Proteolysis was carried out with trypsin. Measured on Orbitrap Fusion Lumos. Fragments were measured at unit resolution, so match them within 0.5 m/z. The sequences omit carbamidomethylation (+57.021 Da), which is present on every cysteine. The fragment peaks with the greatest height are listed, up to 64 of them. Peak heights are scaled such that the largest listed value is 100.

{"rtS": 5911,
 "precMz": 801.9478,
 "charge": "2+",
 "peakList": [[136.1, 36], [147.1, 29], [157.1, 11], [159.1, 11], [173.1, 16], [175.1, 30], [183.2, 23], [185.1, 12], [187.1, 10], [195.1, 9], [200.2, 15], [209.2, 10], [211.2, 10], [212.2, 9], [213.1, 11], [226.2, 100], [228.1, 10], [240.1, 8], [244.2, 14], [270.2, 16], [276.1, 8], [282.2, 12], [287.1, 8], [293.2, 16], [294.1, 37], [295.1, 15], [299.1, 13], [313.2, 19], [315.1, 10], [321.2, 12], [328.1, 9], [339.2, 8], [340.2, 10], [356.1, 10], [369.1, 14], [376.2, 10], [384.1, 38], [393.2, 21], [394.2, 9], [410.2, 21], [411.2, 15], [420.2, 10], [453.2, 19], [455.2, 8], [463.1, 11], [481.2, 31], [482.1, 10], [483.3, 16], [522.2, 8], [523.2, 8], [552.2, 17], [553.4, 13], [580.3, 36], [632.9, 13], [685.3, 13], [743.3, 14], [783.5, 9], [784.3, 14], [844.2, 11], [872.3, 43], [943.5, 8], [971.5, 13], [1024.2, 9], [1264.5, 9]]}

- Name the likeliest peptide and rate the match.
  IPKPPSQAVYEVFK - 99%

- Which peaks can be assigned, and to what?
  136.1 (imm(Y)) | 147.1 (y1) | 183.2 (a2) | 211.2 (b2) | 276.1 (y2-H2O) | 294.1 (y2) | 321.2 (b3-H2O) | 339.2 (b3) | 376.2 (y3-NH3) | 393.2 (y3) | 522.2 (y4) | 632.9 (y11++) | 685.3 (y5) | 784.3 (y6) | 1264.5 (y11)

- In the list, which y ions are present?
  y1, y2, y3, y4, y5, y6 and y11.

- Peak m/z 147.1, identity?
  m/z 147.1 is y1: the last residue (K), charge 1+.